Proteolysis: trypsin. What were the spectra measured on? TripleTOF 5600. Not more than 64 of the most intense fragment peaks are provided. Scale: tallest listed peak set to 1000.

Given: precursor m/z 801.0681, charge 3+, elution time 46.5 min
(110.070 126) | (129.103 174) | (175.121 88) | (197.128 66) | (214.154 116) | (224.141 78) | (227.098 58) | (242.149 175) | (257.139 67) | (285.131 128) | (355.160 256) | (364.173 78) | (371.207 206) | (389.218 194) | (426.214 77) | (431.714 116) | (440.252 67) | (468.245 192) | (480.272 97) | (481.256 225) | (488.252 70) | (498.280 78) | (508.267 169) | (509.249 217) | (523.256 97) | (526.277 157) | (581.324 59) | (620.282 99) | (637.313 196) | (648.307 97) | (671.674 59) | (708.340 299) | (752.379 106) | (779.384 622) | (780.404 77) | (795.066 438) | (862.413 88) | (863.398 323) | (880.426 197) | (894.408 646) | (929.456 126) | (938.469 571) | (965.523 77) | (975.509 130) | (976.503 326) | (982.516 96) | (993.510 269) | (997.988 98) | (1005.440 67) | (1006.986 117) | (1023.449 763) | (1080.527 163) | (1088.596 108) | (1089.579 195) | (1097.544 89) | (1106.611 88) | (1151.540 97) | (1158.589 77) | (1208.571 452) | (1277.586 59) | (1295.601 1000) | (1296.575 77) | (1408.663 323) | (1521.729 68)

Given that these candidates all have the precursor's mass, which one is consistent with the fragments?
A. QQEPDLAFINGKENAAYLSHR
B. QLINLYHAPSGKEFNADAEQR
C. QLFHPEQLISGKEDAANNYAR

(C)
For the b and y ions, the match counts are 1 for A, 3 for B and 22 for C.

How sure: 99%
Peaks accounted for: y1 = 175.121, y4 = 523.256, y5 = 637.313, y6 = 708.340, y7 = 779.384, y8 = 894.408, y9 = 1023.449, y10 = 1151.540, y11 = 1208.571, y12 = 1295.601, y12 2+ = 648.307, y13 = 1408.663, y17 2+ = 938.469, y18 2+ = 1006.986, y19 2+ = 1080.527, b2 = 242.149, b3 = 389.218, b4 = 526.277, b6 = 752.379, b7 = 880.426, b8 = 993.510, b9 = 1106.611, y5-NH3 = 620.282, y9-H2O = 1005.440, y12-H2O = 1277.586, y17-H2O 2+ = 929.456, y18-H2O 2+ = 997.988, b2-H2O = 224.141, b3-H2O = 371.207, b4-H2O = 508.267, b4-NH3 = 509.249, b7-H2O = 862.413, b7-NH3 = 863.398, b7-H2O 2+ = 431.714, b8-H2O = 975.509, b8-NH3 = 976.503, b8-H2O 2+ = 488.252, b9-H2O = 1088.596, b9-NH3 = 1089.579, a2 = 214.154, a4 = 498.280, a8 = 965.523, precursor-H2O 3+ = 795.066, PEQ internal = 355.160, PEQL internal = 468.245, imm(H) = 110.070